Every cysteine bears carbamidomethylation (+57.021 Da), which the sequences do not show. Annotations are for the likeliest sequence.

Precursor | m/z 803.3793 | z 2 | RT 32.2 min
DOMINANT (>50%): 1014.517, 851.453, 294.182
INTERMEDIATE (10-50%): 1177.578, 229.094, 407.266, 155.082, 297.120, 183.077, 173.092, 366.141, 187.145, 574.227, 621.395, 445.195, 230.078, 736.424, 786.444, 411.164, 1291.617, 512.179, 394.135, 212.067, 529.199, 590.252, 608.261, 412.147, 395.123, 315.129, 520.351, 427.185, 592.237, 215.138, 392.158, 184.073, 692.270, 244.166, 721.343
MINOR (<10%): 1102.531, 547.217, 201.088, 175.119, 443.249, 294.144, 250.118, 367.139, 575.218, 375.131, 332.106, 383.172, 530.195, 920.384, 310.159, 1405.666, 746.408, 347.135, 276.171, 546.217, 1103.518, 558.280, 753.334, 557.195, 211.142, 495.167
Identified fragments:
  294.182 y2
  407.266 y3
  520.351 y4
  621.395 y5
  736.424 y6
  851.453 y7
  1014.517 y8
  1177.578 y9
  1291.617 y10
  1405.666 y11
  201.088 b2
  315.129 b3
  592.237 b5
  276.171 y2-H2O
  183.077 b2-H2O
  297.120 b3-H2O
  411.164 b4-H2O
  412.147 b4-NH3
  574.227 b5-H2O
  173.092 a2
  187.145 int. TL-CO
  215.138 int. TL
  229.094 int. NN
  392.158 int. NNY
  443.249 int. DTLI
  445.195 int. DDTL
Rank 1: EANNYYDDTLIFK (very high)
Explained intensity: 61%; Cleavages seen: 10 of 12; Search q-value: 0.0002; Precursor neutral mass: 1604.744 Da

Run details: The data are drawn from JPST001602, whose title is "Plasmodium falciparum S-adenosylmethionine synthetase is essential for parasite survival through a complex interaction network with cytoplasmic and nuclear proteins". Recorded for this sample: organism: Plasmodium falciparum; strain: NF54; extract: streptavidin pull-down of biotinylated proteins; method: nanoLC-MS/MS Orbitrap Exploris 480 DDA positive mode. The protease here was trypsin. The spectra were recorded with HCD fragmentation.